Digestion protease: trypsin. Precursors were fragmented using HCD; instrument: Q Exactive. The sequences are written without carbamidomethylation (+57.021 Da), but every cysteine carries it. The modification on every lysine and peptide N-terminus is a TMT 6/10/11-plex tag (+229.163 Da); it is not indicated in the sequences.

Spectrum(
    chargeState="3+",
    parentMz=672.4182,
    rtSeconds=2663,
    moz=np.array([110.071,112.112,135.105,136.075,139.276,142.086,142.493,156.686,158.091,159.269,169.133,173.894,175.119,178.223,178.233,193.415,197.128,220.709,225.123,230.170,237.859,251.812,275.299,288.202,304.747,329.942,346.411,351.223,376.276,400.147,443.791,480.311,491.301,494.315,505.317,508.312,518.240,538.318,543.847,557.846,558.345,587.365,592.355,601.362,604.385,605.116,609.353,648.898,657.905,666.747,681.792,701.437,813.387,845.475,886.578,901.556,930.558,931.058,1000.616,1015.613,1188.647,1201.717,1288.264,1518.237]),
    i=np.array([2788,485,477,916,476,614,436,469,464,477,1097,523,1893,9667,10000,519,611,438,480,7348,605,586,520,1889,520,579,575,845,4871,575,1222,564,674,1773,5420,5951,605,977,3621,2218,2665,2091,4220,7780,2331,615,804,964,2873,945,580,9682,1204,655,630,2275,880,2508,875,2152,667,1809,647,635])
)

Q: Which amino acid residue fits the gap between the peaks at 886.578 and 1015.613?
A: The gap comes to 129.035. The residue that fits is glutamate (E), residue mass 129.043.

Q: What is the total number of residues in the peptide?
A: It contains 12 residues.

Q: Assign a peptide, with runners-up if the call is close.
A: GKIEEVSLPVEK
Probability correct: 0.99
Lower-ranked matches: none close

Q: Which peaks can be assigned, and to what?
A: 169.133 [int PV-CO] | 197.128 [int PV] | 230.170 [cleaved tag] | 351.223 [y(4) 2+] | 376.276 [y(1)] | 443.791 [b(4) 2+] | 505.317 [y(2)] | 508.312 [b(5) 2+] | 557.846 [b(6) 2+] | 558.345 [b(6) 2+ iso1] | 587.365 [y(3)-NH3] | 592.355 [b(7)-H2O 2+] | 601.362 [b(7) 2+] | 604.385 [y(3)] | 648.898 [b(8)-H2O 2+] | 657.905 [b(8) 2+] | 701.437 [y(4)] | 886.578 [b(4)] | 901.556 [y(6)] | 1000.616 [y(7)] | 1015.613 [b(5)] | 1201.717 [b(7)]

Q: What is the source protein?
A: Protein arginine N-methyltransferase 3 (Prmt3, O70467), residues 308 to 319 (shared; other genes: 1).

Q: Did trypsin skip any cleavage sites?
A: Cleavage did not occur after K2; the total is 1.